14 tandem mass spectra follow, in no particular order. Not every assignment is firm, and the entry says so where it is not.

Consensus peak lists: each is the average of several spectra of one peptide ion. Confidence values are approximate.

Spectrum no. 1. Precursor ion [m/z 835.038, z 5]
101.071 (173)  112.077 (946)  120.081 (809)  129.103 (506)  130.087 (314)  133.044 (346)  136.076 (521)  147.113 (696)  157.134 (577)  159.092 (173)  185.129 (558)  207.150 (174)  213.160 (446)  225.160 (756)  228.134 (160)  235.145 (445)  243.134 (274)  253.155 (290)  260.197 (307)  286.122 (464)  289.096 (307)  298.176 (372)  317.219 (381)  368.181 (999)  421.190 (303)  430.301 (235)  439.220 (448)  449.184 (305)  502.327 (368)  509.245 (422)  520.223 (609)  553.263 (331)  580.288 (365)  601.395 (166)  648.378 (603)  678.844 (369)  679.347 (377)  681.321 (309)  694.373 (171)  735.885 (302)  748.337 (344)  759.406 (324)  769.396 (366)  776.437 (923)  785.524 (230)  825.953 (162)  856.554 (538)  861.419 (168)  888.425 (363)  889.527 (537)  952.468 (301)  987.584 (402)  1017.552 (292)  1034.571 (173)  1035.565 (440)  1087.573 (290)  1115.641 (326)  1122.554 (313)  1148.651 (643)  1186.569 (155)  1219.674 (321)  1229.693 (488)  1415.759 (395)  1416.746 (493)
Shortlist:
* AIEMAGIEKDQIGLIVVATTSATHAFPSAAC[Carbamidomethyl]QIQSMLGIK	highly likely, 90%
Molecular formula: C182H304N48O57S3
Theoretical neutral mass: 4170.1527 Da
Protein: Beta-ketoacyl-[acyl-carrier-protein] synthase III (fabH, P0A6R0)
Protein's organism: Escherichia coli
Order taken from the database: A1-I2, E3-Q11, I12-G13, L14-Q32, S35-M36
Fragment annotation:
  147.113 y(1)
  260.197 y(2)
  317.219 y(3)
  430.301 y(4)
  648.378 y(6)
  776.437 y(7)
  889.527 y(8)
  185.129 b(2)
  1186.569 b(11)
  678.844 b(13)++
  129.103 y(1)-H2O
  130.087 y(1)-NH3
  759.406 y(7)-NH3
  157.134 a(2)
  101.071 imm(Q)
  120.081 imm(F)
  133.044 imm(C(cam))
  679.347 b(13)++ M+1

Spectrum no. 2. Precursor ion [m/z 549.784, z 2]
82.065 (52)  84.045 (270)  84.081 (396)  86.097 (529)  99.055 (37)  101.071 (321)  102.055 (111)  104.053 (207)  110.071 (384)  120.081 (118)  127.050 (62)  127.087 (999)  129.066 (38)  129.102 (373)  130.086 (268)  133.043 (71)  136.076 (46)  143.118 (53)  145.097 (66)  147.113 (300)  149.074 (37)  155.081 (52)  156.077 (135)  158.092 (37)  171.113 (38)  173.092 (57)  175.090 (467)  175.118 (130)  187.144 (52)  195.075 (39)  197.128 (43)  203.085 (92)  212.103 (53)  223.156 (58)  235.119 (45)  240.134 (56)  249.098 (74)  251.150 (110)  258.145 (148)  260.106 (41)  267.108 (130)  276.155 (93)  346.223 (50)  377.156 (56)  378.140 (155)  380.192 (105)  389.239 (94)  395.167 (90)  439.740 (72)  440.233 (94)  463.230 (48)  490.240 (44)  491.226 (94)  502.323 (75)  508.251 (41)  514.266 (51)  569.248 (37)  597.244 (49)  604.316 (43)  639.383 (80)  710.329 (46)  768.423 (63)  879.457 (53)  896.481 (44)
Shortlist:
* AMQEHLLEK	almost certain, 99%
Molecular formula: C47H79N13O15S
Theoretical neutral mass: 1097.5539 Da
Order taken from the database: none
Fragment annotation:
  147.113 y(1)
  276.155 y(2)
  389.239 y(3)
  502.323 y(4)
  639.383 y(5)
  768.423 y(6)
  896.481 y(7)
  514.266 y(8)++
  203.085 b(2)
  597.244 b(5)
  710.329 b(6)
  129.102 y(1)-H2O
  130.086 y(1)-NH3
  258.145 y(2)-H2O
  879.457 y(7)-NH3
  439.740 y(7)-H2O++
  440.233 y(7)-NH3++
  175.090 a(2)
  569.248 a(5)
  377.156 QEH-H2O internal
  380.192 EHL internal
  395.167 QEH internal
  508.251 QEHL internal
  84.045 imm(E-H2O)
  84.081 imm(K-NH3)
  86.097 imm(L/I)
  101.071 imm(Q)
  102.055 imm(E)
  104.053 imm(M)
  110.071 imm(H)

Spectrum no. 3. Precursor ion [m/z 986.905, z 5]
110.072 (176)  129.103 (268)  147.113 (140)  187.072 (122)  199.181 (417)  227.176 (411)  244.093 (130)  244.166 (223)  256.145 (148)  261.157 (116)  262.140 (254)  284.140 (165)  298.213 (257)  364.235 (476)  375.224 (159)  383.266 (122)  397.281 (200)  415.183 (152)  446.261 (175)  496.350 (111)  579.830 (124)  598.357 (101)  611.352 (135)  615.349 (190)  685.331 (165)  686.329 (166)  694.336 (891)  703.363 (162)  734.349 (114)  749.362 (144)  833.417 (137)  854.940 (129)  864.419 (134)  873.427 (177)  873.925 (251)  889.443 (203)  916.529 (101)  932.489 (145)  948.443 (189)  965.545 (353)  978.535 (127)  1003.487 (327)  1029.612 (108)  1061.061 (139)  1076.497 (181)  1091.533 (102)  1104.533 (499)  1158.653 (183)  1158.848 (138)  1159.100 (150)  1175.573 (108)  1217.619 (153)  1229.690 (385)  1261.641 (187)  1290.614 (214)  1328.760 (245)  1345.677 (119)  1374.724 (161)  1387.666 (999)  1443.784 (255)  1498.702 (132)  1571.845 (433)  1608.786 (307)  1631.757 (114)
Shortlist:
* ADIDYN[Deamidated]TSEAHTTYGVIGVKVWIFKGEILGGMAAVEQPEKPAAQPK	about even, 60%
Fragment annotation:
  147.113 y(1)
  244.166 y(2)
  611.352 y(6)
  965.545 y(9)
  854.940 y(17)++
  1061.061 y(21)++
  187.072 b(2)
  415.183 b(4)
  129.103 y(1)-H2O
  110.072 imm(H)

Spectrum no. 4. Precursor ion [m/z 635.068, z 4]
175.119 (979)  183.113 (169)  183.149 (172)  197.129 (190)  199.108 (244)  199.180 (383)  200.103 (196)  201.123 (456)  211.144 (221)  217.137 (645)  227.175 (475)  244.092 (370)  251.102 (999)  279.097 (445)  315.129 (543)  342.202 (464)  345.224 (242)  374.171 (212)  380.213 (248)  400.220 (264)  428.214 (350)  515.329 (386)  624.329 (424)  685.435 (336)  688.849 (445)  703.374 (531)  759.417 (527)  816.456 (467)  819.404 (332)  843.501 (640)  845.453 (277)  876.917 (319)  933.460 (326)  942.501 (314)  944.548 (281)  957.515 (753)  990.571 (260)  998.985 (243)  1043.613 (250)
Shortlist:
* AGADIIMLDNFETEQMREAVKR	highly likely, 90%
Molecular formula: C107H177N31O36S2
Theoretical neutral mass: 2536.2414 Da
Protein: Nicotinate-nucleotide pyrophosphorylase [carboxylating] (nadC, P30011)
Protein's organism: Escherichia coli
Order taken from the database: A1-A3, N10-F11, T13-K21
Fragment annotation:
  175.119 y(1)
  624.329 y(10)++
  688.849 y(11)++
  819.404 y(13)++
  876.917 y(14)++
  933.460 y(15)++
  998.985 y(16)++
  200.103 b(3)
  315.129 b(4)
  428.214 b(5)
  400.220 a(5)
  244.092 GAD internal
  342.202 DII internal

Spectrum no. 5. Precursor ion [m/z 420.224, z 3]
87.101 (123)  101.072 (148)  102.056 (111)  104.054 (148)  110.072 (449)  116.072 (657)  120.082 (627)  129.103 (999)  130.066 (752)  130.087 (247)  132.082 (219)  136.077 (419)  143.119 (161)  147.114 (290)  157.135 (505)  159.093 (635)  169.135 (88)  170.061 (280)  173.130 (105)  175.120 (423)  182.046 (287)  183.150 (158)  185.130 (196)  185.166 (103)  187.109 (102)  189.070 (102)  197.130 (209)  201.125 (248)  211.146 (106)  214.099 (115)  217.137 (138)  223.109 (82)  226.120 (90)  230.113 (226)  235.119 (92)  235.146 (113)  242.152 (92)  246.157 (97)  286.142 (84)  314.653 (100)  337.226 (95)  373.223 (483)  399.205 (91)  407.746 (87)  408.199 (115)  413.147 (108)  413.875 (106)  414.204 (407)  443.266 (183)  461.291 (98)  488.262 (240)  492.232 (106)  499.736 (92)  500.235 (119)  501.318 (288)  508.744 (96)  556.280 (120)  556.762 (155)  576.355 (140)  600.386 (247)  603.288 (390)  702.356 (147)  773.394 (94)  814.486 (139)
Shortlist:
* ALGMLAVDNQAR	almost certain, 99%
Molecular formula: C52H91N17O17S
Theoretical neutral mass: 1257.6500 Da
Protein: Formate dehydrogenase-O major subunit (fdoG, P32176)
Protein's organism: Escherichia coli
Order taken from the database: A1-L2, M4-L5, N9-Q10
Fragment annotation:
  175.120 y(1)
  246.157 y(2)
  488.262 y(4)
  603.288 y(5)
  702.356 y(6)
  773.394 y(7)
  185.130 b(2)
  242.152 b(3)
  157.135 a(2)
  101.072 imm(Q)
  104.054 imm(M)

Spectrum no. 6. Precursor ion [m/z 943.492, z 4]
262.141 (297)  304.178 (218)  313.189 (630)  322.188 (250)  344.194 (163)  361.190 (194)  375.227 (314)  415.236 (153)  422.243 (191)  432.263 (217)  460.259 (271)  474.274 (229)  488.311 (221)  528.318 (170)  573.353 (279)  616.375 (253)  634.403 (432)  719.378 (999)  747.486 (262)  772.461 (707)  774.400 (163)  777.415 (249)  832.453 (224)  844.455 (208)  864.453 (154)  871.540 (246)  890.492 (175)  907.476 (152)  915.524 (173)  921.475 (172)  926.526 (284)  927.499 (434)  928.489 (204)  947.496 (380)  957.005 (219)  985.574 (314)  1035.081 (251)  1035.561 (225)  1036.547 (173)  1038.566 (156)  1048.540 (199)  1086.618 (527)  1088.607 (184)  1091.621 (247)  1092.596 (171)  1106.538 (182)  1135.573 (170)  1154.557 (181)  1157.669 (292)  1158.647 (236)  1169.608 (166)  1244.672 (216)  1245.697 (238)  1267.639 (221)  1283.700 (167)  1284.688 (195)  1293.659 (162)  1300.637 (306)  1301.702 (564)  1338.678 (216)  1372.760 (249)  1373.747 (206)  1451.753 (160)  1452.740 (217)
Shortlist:
* AAVAFLGTTIDTN[Deamidated]HTN[Deamidated]VLALQSSAAGSATNVGVQILDK	highly likely, 90%
Molecular formula: C163H268N44O58
Theoretical neutral mass: 3769.9374 Da
Order taken from the database: A1-A4, G7-T9, I10-L18, L20-A24, G32-V33, D37-K38
Fragment annotation:
  262.141 y(2)
  375.227 y(3)
  488.311 y(4)
  616.375 y(5)
  772.461 y(7)
  871.540 y(8)
  985.574 y(9)
  1086.618 y(10)
  1157.669 y(11)
  1244.672 y(12)
  1301.702 y(13)
  1372.760 y(14)
  313.189 b(4)
  460.259 b(5)
  573.353 b(6)
  832.453 b(9)
  921.475 b(18)++
  957.005 b(19)++
  1283.700 y(13)-H2O
  1284.688 y(13)-NH3
  864.453 y(18)-H2O++
  432.263 a(5)
  1373.747 y(14) M+1

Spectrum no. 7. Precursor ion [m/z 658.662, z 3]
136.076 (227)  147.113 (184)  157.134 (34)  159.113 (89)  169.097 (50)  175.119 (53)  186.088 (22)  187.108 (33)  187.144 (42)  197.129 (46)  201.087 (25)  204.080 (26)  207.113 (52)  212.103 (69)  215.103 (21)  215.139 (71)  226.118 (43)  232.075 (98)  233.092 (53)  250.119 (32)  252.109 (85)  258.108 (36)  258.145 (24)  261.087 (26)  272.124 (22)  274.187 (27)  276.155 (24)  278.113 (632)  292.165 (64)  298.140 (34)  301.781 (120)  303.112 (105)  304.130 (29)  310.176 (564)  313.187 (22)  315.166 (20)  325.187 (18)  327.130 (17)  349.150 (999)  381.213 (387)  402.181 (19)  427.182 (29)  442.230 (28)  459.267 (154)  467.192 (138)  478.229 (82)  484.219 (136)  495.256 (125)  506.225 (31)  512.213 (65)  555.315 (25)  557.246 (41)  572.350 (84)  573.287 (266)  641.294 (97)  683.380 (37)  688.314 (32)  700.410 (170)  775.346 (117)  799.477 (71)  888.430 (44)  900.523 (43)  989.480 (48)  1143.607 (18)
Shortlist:
* AC[Carbamidomethyl]AVDAGSVDQTVQLGQVR	highly likely, 90%
Molecular formula: C80H136N26O30S
Theoretical neutral mass: 1972.9636 Da
Protein: Type-1 fimbrial protein, A chain (fimA, P04128)
Protein's organism: Escherichia coli
Order taken from the database: A1-C2, D5-V9, D10-Q11, G16-Q17
Fragment annotation:
  175.119 y(1)
  274.187 y(2)
  459.267 y(4)
  572.350 y(5)
  700.410 y(6)
  799.477 y(7)
  900.523 y(8)
  1143.607 y(10)
  232.075 b(2)
  303.112 b(3)
  402.181 b(4)
  683.380 y(6)-NH3
  204.080 a(2)

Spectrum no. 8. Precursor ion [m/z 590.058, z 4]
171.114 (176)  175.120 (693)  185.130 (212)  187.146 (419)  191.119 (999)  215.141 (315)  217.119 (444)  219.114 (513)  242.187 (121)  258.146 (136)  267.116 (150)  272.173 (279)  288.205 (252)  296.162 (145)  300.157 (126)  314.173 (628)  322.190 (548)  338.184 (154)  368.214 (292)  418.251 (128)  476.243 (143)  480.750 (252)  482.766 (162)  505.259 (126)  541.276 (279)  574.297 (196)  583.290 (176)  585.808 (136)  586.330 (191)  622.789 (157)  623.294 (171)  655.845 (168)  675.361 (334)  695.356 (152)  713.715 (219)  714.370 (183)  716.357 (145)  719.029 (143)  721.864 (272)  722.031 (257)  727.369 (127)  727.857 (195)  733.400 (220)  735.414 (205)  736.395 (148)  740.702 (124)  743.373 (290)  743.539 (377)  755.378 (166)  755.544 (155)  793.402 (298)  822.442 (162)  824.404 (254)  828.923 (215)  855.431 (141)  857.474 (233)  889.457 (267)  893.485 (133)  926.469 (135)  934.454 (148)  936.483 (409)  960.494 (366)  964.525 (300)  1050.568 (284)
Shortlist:
* AFTDKEELLKQQASNLHEQK	highly likely, 90%
Molecular formula: C102H165N29O35
Theoretical neutral mass: 2356.2023 Da
Protein: Protein SopB (sopB, P62558)
Protein's organism: Escherichia coli
Order taken from the database: A1-F2, T3-L8, K10-Q12, S14-L16, H17-K20
Fragment annotation:
  541.276 y(4)
  855.431 y(7)
  926.469 y(8)
  655.845 y(11)++
  713.715 y(18)+++
  219.114 b(2)
  934.454 b(8)
  258.146 y(2)-NH3
  583.290 y(10)-NH3++
  889.457 y(15)-NH3++
  743.373 b(13)-NH3++
  191.119 a(2)
  585.808 precursor-NH3++++

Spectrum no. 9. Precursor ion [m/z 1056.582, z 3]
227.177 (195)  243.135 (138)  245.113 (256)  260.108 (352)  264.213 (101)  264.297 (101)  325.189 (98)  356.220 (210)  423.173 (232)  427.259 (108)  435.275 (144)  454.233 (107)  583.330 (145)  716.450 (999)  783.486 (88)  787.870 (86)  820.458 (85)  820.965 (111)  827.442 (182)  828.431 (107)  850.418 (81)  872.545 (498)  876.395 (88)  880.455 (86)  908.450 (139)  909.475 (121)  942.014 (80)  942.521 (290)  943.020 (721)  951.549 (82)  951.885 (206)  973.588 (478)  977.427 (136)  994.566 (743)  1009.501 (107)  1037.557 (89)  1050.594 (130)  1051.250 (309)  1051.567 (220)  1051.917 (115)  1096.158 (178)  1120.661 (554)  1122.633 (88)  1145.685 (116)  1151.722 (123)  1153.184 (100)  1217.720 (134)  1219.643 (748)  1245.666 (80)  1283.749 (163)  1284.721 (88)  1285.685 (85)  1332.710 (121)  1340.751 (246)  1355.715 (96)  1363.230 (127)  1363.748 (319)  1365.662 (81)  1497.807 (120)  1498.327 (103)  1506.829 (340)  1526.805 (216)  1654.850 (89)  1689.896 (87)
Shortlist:
* ADEYVRENPWTGVGIGAAIGVVLGVLLSRR	about even, 60%
Fragment annotation:
  1096.158 y(22)++
  1153.184 y(23)++
  1217.720 y(24)++
  951.549 y(27)+++
  994.566 y(28)+++
  977.427 b(8)
  787.870 b(14)++
  908.450 b(17)++
  783.486 y(7)-NH3
  1151.722 y(11)-NH3
  1050.594 precursor-H2O+++
  951.885 y(27)+++ M+1

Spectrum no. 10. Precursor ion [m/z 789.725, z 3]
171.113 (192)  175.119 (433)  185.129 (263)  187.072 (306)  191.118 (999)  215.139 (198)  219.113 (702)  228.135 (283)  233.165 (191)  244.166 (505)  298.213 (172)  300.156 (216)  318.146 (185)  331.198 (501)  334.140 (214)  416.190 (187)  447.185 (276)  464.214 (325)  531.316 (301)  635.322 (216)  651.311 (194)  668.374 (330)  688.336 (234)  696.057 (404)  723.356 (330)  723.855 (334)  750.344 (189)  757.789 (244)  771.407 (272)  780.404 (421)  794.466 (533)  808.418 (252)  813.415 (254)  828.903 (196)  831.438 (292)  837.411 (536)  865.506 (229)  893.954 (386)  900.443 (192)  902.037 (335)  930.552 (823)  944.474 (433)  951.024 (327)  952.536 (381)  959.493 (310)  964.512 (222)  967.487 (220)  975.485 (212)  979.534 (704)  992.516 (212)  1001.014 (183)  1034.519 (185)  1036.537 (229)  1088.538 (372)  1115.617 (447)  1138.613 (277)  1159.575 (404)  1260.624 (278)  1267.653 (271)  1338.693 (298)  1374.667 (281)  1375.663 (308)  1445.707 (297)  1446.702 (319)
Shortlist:
* AFSQFLNLAN[Deamidated]TAEQYHSISPK	highly likely, 90%
* AFSQFLN[Deamidated]LANTAEQYHSISPK	less likely, 10%
These differ only in where the modification sits.
Molecular formula: C107H159N27O34
Theoretical neutral mass: 2366.1543 Da
Protein: Phosphoenolpyruvate carboxylase (ppc, P00864)
Protein's organism: Escherichia coli
Order taken from the database: A1-F2, S3-Q4, N7-L8, S17-I18, P20-K21
Fragment annotation (best match):
  244.166 y(2)
  331.198 y(3)
  531.316 y(5)
  668.374 y(6)
  831.438 y(7)
  959.493 y(8)
  1088.538 y(9)
  1159.575 y(10)
  1260.624 y(11)
  1375.663 y(12)
  688.336 y(12)++
  723.855 y(13)++
  837.411 y(15)++
  893.954 y(16)++
  967.487 y(17)++
  219.113 b(2)
  992.516 b(9)
  828.903 y(15)-NH3++
  416.190 b(4)-H2O
  191.118 a(2)
  185.129 LA internal
  187.072 AN[Deamidated] internal
  228.135 LN internal
  300.156 LAN[Deamidated] internal

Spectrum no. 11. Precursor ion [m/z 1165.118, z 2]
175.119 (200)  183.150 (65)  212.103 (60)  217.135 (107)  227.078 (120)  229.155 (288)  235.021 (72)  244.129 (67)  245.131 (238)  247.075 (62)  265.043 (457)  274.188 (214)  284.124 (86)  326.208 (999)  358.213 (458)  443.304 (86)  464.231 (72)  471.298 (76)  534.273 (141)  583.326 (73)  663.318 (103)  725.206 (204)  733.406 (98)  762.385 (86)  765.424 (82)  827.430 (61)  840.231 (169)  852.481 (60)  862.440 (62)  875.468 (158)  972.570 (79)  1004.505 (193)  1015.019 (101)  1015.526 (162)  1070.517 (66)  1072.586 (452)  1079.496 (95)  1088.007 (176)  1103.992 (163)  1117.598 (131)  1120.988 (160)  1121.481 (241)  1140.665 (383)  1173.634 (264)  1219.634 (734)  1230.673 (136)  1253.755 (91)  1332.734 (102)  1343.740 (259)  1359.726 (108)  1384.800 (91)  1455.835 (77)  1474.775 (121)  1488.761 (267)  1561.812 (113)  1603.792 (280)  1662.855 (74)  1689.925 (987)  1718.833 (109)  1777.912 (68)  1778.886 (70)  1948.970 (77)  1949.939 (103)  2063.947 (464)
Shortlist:
* AMLPDAFQAMLPAPLASVASTVK	about even, 60%
Fragment annotation:
  972.570 y(10)
  1140.665 y(12)
  1253.755 y(13)
  1384.800 y(14)
  1455.835 y(15)
  229.155 y(2)-NH3

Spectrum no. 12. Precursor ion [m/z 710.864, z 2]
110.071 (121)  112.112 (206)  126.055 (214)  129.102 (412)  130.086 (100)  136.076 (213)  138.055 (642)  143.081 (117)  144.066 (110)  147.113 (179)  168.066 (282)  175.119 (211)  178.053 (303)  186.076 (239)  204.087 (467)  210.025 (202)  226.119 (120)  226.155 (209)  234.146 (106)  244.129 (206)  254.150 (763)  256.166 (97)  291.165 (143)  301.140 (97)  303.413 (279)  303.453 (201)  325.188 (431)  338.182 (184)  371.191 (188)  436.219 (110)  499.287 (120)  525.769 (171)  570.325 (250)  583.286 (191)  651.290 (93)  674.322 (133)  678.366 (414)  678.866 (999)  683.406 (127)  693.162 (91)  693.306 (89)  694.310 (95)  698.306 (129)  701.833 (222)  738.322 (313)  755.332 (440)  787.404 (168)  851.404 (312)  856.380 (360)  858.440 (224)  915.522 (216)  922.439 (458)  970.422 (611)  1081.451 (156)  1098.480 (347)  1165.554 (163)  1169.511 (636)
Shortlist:
* AAIDKALSNNM[Oxidation]TR	almost certain, 99%
Molecular formula: C57H101N19O21S
Theoretical neutral mass: 1419.7140 Da
Order taken from the database: N9-T12
Fragment annotation:
  175.119 y(1)
  651.290 y(5)
  738.322 y(6)
  851.404 y(7)
  922.439 y(8)
  525.769 y(9)++
  1165.554 y(10)
  583.286 y(10)++
  143.081 b(2)
  256.166 b(3)
  371.191 b(4)
  499.287 b(5)
  570.325 b(6)
  683.406 b(7)
  674.322 y(6)-CH4SO
  787.404 y(7)-CH4SO
  858.440 y(8)-CH4SO
  678.866 precursor-CH4SO++

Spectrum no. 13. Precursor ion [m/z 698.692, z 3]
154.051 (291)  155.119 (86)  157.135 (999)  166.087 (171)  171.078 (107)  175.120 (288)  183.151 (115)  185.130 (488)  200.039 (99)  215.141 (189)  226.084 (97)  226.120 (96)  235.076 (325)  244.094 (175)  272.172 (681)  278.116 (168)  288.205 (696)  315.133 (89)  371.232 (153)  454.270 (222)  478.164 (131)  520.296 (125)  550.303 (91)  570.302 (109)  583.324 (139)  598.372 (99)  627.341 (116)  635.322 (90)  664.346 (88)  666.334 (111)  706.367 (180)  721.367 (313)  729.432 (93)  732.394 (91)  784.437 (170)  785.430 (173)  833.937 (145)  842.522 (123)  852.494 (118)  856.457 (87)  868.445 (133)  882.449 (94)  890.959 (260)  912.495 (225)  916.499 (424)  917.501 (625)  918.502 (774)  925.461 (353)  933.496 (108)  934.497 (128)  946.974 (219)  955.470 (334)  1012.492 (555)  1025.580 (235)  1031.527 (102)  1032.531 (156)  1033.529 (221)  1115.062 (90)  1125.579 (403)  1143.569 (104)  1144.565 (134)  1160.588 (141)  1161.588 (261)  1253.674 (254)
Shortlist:
* ALENGEQVKLSGFGNFDLR	almost certain, 99%
Molecular formula: C92H144N26O30
Theoretical neutral mass: 2093.0542 Da
Protein: Integration host factor subunit alpha (ihfA, P0A6X7)
Protein's organism: Escherichia coli
Order taken from the database: A1-L2, G5-V8, F16-D17
Fragment annotation:
  175.120 y(1)
  288.205 y(2)
  550.303 y(4)
  664.346 y(5)
  721.367 y(6)
  868.445 y(7)
  925.461 y(8)
  1012.492 y(9)
  1125.579 y(10)
  1253.674 y(11)
  627.341 y(11)++
  833.937 y(15)++
  890.959 y(16)++
  185.130 b(2)
  732.394 y(13)-NH3++
  882.449 y(16)-NH3++
  946.974 y(17)-NH3++
  157.135 a(2)
  226.084 EN-H2O internal
  244.094 EN internal
  315.133 GEQ internal

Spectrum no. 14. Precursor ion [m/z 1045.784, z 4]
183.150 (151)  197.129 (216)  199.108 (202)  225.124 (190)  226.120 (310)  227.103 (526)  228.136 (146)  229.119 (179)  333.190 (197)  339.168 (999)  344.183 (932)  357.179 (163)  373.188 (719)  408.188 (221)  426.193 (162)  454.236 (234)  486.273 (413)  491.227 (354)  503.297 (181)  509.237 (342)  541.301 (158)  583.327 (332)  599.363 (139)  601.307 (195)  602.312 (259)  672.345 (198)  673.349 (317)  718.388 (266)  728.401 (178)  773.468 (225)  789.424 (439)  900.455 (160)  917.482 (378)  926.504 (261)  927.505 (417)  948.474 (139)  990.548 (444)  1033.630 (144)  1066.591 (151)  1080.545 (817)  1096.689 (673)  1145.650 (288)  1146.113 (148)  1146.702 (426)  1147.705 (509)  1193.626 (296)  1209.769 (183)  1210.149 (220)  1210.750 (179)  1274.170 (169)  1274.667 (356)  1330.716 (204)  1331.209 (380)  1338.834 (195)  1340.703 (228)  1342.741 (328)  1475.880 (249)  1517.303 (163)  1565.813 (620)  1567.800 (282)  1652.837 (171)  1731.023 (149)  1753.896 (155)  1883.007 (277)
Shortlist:
* AGVELAFETMVDSGIIEESAYYESLHELPLIANTIARK	highly likely, 90%
Molecular formula: C187H295N45O61S
Theoretical neutral mass: 4179.1086 Da
Protein: Ketol-acid reductoisomerase (NADP(+)) (ilvC, P05793)
Protein's organism: Escherichia coli
Order taken from the database: A1-V3, L5-A6, F7-I15, E17-L25, H26-E27, P29-I31, A32-K38
Fragment annotation:
  773.468 y(7)
  1096.689 y(10)
  1209.769 y(11)
  1475.880 y(13)
  1274.170 y(22)++
  1330.716 y(23)++
  228.136 b(3)
  357.179 b(4)
  541.301 b(6)
  339.168 b(4)-H2O
  900.455 b(9)-H2O
  1274.667 y(22)++ M+1
  1331.209 y(23)++ M+1

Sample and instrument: The specimen is from Escherichia coli. The spectra were recorded with HCD fragmentation.